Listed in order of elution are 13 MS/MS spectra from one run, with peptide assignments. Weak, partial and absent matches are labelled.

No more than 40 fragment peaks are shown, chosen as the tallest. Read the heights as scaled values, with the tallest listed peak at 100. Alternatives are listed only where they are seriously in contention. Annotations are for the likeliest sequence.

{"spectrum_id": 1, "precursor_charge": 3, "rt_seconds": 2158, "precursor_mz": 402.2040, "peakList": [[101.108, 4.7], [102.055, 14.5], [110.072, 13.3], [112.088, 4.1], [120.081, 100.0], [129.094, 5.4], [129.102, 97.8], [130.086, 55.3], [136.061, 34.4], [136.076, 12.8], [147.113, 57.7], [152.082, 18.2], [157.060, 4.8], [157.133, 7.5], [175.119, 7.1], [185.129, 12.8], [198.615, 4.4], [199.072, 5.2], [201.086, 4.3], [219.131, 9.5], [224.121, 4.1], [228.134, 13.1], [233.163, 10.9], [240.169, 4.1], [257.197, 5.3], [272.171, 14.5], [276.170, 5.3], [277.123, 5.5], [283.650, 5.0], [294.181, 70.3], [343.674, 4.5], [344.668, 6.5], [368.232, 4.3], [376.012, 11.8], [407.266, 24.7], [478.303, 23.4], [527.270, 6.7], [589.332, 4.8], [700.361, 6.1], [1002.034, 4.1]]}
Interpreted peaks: y1 +K (147.11), y2 +F (294.18), y3 +L (407.27), y4 +A (478.30), b2 +KK (257.20), b2²⁺ (129.10), y1-NH3 (130.09), y2-H2O (276.17), y5-H2O (589.33), b2-NH3 (240.17), b7-H3PO4 (700.36), a1 (101.11), int AL-CO (157.13), int AL (185.13), int EA (201.09), imm E (102.06), imm F (120.08)
Suggested sequence: KKS(+79.97)SSEALFK (tentative, 40%); KKSS(+79.97)SEALFK (speculative, 30%); KKSSS(+79.97)EALFK (speculative, 30%)
Localization is not certain.

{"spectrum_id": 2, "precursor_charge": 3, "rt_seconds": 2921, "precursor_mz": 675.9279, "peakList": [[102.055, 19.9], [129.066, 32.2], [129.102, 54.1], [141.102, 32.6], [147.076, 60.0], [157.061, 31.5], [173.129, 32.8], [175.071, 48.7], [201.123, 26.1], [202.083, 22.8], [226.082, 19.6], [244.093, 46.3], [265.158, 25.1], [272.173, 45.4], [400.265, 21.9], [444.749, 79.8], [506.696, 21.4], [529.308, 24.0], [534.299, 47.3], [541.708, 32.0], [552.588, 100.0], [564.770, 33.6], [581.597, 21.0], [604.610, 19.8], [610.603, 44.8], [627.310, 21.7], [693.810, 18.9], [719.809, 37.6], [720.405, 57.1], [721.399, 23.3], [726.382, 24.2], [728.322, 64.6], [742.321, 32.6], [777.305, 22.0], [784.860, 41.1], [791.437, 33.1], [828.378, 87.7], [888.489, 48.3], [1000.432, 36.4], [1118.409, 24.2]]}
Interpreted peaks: y2 +PR (272.17), y3 +K (400.27), y4 +E (529.31), y4²⁺ (265.16), b2 +SS (175.07), y5-NH3 (627.31), y7-H3PO4 (828.38), y9-H3PO4 (1000.43), y10-H3PO4²⁺ (564.77), y12-H3PO4²⁺ (693.81), y13-H3PO4²⁺ (777.31), b2-H2O (157.06), b3-H2O (244.09), b10-H2O²⁺ (541.71), a2 (147.08), imm E (102.06)
Suggested sequence: SSSIS(+79.97)EEKGDS(+79.97)DDEKPR (good, 85%); SSS(+79.97)ISEEKGDS(+79.97)DDEKPR (speculative, 10%)
Localization is not certain.
Mods: phosphorylation on S5 and phosphorylation on S11; Monoisotopic mass: 2024.7613 Da; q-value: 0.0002

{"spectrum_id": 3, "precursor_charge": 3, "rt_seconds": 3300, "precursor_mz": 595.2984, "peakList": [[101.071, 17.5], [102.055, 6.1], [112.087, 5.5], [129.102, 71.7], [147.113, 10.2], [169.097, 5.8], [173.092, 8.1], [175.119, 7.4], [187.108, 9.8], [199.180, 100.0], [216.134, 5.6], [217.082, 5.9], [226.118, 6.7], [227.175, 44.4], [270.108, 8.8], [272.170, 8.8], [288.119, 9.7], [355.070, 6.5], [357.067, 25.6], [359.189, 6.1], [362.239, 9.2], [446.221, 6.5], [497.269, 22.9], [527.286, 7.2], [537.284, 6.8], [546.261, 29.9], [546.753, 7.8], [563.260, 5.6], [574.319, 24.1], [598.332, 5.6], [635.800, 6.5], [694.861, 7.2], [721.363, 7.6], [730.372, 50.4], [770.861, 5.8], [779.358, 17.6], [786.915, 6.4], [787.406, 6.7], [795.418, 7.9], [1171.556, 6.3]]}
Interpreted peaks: y1 +K (147.11), y3 +SK (362.24), y5 +PD (574.32), y10 (1171.56), y11²⁺ +V (635.80), y14²⁺ +ATD (779.36), b2 +IL (227.18), b8 (787.41), y1-H2O (129.10), y10-H3PO4²⁺ (537.28), y13-H3PO4²⁺ (694.86), y14-H3PO4²⁺ (730.37), y14-NH3²⁺ (770.86), y15-H3PO4²⁺ (786.92), a2 (199.18), int VS-H2O (169.10), int AT (173.09), int VS (187.11), int SK (216.13), int TD (217.08), int ATD-H2O (270.11), int ATD (288.12)
Suggested sequence: ILATDVSSKNT(+79.97)PDSKK (tentative, 60%); ILATDVSS(+79.97)KNTPDSKK (speculative, 20%); ILATDVS(+79.97)SKNTPDSKK (speculative, 20%)
Localization is not certain.

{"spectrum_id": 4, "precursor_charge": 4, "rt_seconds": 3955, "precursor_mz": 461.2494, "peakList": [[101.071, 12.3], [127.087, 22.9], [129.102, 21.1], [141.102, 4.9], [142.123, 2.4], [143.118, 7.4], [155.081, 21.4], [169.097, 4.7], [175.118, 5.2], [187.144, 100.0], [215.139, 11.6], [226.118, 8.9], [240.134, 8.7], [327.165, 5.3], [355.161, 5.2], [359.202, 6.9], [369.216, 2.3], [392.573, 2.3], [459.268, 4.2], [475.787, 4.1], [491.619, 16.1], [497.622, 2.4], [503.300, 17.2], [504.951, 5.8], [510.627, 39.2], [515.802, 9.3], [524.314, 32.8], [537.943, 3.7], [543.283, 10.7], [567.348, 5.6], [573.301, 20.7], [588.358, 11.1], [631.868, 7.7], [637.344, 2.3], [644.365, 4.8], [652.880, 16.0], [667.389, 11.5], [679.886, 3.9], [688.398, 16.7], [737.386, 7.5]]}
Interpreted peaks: y1 +R (175.12), y3 +PS (359.20), y9²⁺ (573.30), y10²⁺ +K (637.34), y12²⁺ +AE (737.39), y14³⁺ +GP (543.28), b2 +TL (215.14), b4 +GP (369.22), y8-H3PO4²⁺ (475.79), y9-H3PO4²⁺ (524.31), y10-H3PO4²⁺ (588.36), y11-H3PO4²⁺ (652.88), y12-H3PO4²⁺ (688.40), a2 (187.14), int GP-CO (127.09), int PA-CO (141.10), int GP (155.08), int PA (169.10), int GPA (226.12), int GPAE (355.16)
Suggested sequence: TLGPAEKPPLRRS(+79.97)PSR (good, 95%)
Mods: phosphorylation on S13; Monoisotopic mass: 1840.9673 Da; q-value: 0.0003

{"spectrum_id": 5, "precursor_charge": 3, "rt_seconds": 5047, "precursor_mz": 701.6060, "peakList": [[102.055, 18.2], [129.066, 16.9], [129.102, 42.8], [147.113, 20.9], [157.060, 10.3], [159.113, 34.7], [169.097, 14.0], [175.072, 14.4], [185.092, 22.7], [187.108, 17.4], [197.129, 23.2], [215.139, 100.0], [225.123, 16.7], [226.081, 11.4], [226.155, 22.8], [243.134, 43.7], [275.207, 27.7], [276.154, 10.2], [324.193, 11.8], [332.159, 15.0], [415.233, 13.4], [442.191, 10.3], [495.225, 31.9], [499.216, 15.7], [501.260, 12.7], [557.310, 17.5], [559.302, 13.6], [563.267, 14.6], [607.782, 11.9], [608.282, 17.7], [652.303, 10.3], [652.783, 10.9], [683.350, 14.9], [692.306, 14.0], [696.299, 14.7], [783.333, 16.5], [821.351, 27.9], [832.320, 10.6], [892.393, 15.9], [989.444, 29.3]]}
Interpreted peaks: no ion series assigned
Suggested sequence: none found

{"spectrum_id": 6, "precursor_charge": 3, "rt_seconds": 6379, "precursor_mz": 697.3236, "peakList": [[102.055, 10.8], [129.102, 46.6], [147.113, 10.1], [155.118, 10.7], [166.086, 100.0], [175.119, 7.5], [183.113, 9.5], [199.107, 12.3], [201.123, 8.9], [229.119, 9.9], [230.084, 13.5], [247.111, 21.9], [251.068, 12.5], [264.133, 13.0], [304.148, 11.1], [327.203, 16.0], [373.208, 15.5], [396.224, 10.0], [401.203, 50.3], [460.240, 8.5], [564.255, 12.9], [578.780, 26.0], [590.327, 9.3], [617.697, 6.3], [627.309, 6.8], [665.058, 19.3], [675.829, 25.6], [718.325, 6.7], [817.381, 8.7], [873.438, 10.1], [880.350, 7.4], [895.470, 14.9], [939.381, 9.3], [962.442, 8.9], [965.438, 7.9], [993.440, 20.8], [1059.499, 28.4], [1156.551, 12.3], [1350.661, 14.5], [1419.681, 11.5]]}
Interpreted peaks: y1 +R (175.12), y5 (564.26), y10 (962.44), y11 +P (1059.50), y12 +P (1156.55), y12²⁺ (578.78), y13²⁺ +P (627.31), y14 +P (1350.66), y14²⁺ (675.83), b2 +VM(+15.99) (247.11), y15-H3PO4 (1419.68), y18-H3PO4²⁺ (873.44), b2-CH4SO (183.11), int PTK (327.20)
Suggested sequence: VM(+15.99)PTKS(+79.97)PPPPGGGNLGMNSR (fair, 80%); VM(+15.99)PT(+79.97)KSPPPPGGGNLGMNSR (speculative, 10%)
Localization is not certain.

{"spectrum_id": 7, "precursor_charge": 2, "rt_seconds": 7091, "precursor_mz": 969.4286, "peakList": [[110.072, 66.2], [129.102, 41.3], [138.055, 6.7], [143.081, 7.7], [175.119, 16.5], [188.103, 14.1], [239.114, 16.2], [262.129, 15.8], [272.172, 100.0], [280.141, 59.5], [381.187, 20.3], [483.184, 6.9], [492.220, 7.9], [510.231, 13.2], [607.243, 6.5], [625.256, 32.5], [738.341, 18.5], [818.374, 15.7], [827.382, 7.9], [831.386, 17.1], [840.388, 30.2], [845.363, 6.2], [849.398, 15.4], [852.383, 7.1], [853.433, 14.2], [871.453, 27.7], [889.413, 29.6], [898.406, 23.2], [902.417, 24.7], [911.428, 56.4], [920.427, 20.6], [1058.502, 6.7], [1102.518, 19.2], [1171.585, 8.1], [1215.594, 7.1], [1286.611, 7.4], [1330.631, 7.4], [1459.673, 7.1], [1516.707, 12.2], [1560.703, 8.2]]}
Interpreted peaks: y1 +R (175.12), y2 +P (272.17), b2 +AA (143.08), b3 +H (280.14), b4 +T (381.19), b5 +E (510.23), b6 +D (625.26), b7 +I (738.34), b8 +N (852.38), y12-H3PO4 (1330.63), y13-H3PO4 (1459.67), y15-H3PO4²⁺ (849.40), b3-H2O (262.13), b5-H2O (492.22), b6-H2O (607.24), parent-H3PO4²⁺ (920.43), int HT (239.11), int HTED (483.18), imm H (110.07)
Suggested sequence: AAHTEDINAC(+57.02)TLTTS(+79.97)PR (good, 85%); AAHTEDINAC(+57.02)T(+79.97)LTTSPR (speculative, 5%)
Localization is not certain.
Mods: carbamidomethylation on C10 and phosphorylation on S15; Monoisotopic mass: 1936.8350 Da

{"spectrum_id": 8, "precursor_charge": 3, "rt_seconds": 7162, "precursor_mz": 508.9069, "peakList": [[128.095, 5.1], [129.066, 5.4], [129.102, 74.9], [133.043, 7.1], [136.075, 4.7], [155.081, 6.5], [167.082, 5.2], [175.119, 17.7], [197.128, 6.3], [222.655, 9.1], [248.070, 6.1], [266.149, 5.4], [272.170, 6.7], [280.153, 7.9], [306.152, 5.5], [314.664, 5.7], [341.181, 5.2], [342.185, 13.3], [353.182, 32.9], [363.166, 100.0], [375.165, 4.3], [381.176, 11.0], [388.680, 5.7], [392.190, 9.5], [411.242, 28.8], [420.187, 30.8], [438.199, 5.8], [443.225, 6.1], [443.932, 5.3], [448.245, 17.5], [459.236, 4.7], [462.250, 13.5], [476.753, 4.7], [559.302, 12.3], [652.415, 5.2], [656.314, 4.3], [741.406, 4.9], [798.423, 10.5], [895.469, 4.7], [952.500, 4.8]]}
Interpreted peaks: y1 +R (175.12), y4 +GMV (462.25), y5 +P (559.30), y5²⁺ (280.15), y6-H3PO4²⁺ (314.66), y7-H3PO4 (741.41), y8-H3PO4 (798.42), y9-H3PO4 (895.47), y9-H3PO4²⁺ (448.25), y10-H3PO4 (952.50), y10-H3PO4²⁺ (476.75), b6-H2O²⁺ (306.15), imm C(cam) (133.04)
Suggested sequence: VKC(+57.02)SGPGLS(+79.97)PGMVR (firm, 99%)
Mods: carbamidomethylation on C3 and phosphorylation on S9; Monoisotopic mass: 1523.6990 Da

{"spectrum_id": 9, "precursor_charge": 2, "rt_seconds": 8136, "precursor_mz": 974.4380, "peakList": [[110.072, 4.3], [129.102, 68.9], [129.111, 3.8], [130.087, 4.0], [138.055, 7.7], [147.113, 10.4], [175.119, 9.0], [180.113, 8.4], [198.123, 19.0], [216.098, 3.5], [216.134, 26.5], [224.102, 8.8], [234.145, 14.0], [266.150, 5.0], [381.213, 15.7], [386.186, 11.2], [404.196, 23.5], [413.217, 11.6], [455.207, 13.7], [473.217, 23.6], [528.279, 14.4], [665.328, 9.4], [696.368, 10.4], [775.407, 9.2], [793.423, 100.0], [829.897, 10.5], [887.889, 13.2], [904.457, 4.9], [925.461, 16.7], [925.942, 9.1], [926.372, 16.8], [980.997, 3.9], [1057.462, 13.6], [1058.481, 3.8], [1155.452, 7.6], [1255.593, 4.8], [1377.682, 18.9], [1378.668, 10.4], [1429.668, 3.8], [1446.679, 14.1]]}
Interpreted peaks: y1 +K (147.11), y2 +S (234.15), y3 +F (381.21), y4 +F (528.28), y6 +PA (696.37), y7 +P (793.42), y13 (1377.68), b4 (404.20), b11 (1155.45), y1-H2O (129.10), y1-NH3 (130.09), y2-H2O (216.13), y7-H2O (775.41), y8-NH3 (904.46), b4-H2O (386.19), b5-H3PO4 (473.22), int NT (216.10), int PPA (266.15), int PPAF (413.22)
Suggested sequence: MGSKS(+79.97)PGNTSQPPAFFSK (good, 90%)
Mods: phosphorylation on S5; Monoisotopic mass: 1946.8598 Da; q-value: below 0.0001

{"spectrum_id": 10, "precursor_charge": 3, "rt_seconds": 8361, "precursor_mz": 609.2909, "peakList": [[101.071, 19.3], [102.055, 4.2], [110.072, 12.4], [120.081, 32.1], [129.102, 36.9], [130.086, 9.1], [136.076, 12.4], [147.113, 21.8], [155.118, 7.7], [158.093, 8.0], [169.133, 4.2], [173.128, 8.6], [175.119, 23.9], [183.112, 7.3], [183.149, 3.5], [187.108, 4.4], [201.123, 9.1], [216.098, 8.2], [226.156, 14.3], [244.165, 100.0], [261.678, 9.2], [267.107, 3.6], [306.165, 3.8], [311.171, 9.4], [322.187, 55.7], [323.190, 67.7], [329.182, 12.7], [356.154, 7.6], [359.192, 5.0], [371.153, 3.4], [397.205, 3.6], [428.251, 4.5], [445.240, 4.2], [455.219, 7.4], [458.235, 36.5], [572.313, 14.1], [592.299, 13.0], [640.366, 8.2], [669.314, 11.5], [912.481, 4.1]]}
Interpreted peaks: y1 +K (147.11), y2 +P (244.17), y3 +D (359.19), b2 +LS (201.12), b3 +Q (329.18), b4 +V (428.25), y1-H2O (129.10), y1-NH3 (130.09), y2-H2O (226.16), y6-H3PO4 (640.37), y9-H3PO4 (912.48), b2-H2O (183.11), b3-H2O (311.17), a2 (173.13), imm Q (101.07)
Suggested sequence: LSQVSDSVSGQT(+79.97)VVDPK (fair, 65%); LSQVSDSVS(+79.97)GQTVVDPK (speculative, 25%)
Localization is not certain.

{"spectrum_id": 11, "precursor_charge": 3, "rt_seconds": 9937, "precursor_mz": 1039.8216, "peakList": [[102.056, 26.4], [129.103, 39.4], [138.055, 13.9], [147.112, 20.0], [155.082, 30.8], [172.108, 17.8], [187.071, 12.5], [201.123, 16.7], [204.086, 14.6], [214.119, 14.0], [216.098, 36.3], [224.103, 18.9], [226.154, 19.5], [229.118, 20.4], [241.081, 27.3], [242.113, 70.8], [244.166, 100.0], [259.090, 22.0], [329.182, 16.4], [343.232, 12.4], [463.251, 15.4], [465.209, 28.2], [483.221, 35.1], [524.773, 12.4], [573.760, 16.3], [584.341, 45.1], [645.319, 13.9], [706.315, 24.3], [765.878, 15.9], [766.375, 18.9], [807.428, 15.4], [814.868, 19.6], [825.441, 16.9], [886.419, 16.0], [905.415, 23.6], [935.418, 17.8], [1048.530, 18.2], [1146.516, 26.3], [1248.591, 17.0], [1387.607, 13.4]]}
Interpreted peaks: y1 +K (147.11), y2 +P (244.17), y3 +V (343.23), y6 +PGS (584.34), y9 +PGS(+79.97) (905.42), y12 +PGS (1146.52), y12²⁺ (573.76), y15 +PGS (1387.61), y18²⁺ +PGS (814.87), y21²⁺ +PGS (935.42), b2 +TN (216.10), b3 +L (329.18), b6 +TSQ (645.32), b12 (1248.59), y1-H2O (129.10), y2-H2O (226.15), y9-H3PO4 (807.43), y12-H3PO4 (1048.53), y12-H3PO4²⁺ (524.77), y18-H3PO4²⁺ (765.88), y21-H3PO4²⁺ (886.42), int PG (155.08), int PGS-H2O (224.10), int PGS (242.11), int PGSPGS (483.22), y18-H3PO4²⁺ iso1 (766.38)
Suggested sequence: TNLTSQSSTTNLPGSPGSPGSPGSPGS(+79.97)PGSVPK (fair, 70%); TNLTSQSSTTNLPGSPGSPGSPGS(+79.97)PGSPGSVPK (speculative, 20%)
Localization is not certain.

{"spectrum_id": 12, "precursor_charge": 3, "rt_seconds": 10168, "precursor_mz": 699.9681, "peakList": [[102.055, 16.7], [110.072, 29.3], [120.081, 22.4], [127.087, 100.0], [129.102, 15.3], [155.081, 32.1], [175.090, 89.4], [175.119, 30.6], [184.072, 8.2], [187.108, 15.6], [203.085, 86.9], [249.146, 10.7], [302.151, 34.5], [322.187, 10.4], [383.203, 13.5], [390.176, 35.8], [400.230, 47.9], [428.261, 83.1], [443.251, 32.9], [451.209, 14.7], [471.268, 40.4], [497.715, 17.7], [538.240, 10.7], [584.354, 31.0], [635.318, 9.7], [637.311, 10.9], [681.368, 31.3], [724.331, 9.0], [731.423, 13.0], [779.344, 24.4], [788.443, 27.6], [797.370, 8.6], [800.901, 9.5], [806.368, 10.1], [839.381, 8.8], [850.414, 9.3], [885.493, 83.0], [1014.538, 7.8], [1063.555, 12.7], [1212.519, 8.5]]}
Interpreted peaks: y1 +R (175.12), y4 +PGV (428.26), y7 +PSS(+79.97) (779.34), y7²⁺ (390.18), b2 +AM (203.09), b3 +V (302.15), y5-H3PO4²⁺ (249.15), y7-H3PO4 (681.37), y11-H3PO4 (1063.56), y15-H3PO4²⁺ (806.37), b8-H3PO4 (839.38), a2 (175.09), int PG-CO (127.09), int PG (155.08), int VS (187.11), imm H (110.07), imm F (120.08)
Suggested sequence: AMVSPFHS(+79.97)PPSTPSS(+79.97)PGVR (fair, 70%); AMVS(+79.97)PFHSPPSTPSS(+79.97)PGVR (speculative, 5%); AMVSPFHS(+79.97)PPSTPS(+79.97)SPGVR (speculative, 5%)
Localization is not certain.

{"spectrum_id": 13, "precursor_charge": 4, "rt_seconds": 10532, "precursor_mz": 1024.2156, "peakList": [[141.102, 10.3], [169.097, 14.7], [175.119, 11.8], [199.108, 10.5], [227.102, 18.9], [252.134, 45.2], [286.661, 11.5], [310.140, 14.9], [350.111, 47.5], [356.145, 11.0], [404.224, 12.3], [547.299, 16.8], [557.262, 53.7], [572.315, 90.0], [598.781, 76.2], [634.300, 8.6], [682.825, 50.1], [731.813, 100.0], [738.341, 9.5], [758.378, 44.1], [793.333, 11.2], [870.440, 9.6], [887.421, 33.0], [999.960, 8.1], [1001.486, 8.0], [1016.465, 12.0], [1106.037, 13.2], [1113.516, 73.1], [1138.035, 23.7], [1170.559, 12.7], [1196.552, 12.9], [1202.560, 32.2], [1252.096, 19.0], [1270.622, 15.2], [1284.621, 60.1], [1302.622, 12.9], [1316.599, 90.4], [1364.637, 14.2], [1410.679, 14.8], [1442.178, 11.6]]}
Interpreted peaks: y1 +R (175.12), y3 +TQ (404.22), y5 +PA (572.32), y5²⁺ (286.66), y7 +GE (758.38), y8 +E (887.42), y9 +E (1016.47), y10 +P (1113.52), y10²⁺ (557.26), y13²⁺ +PAT(+79.97) (731.81), b4 (547.30), b7 +PPE (870.44), b8 +M (1001.49), b19²⁺ (1138.04), b20²⁺ +E (1202.56), b21²⁺ +V (1252.10), b22²⁺ +E (1316.60), y11-H3PO4 (1196.55), y11-H3PO4²⁺ (598.78), y12-H3PO4²⁺ (634.30), y13-H3PO4 (1364.64), y13-H3PO4²⁺ (682.83), b25-H3PO4²⁺ (1442.18), int PA-CO (141.10), int PA (169.10), int PE-CO (199.11), int PE (227.10), int PAT(+79.97) (350.11), int PEE (356.15)
Suggested sequence: RYVQPPEMIGPM(+15.99)RPEQFSDEVEPAT(+79.97)PEEGEPATQR (tentative, 45%); RYVQPPEM(+15.99)IGPMRPEQFSDEVEPAT(+79.97)PEEGEPATQR (tentative, 40%)
Localization is not certain.

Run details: Sample organism: Homo sapiens. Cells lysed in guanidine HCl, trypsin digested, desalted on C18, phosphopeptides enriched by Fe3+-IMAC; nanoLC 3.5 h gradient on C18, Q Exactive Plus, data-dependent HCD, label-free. The protein sample was treated with trypsin for digestion. These are HCD spectra acquired on Q Exactive Plus.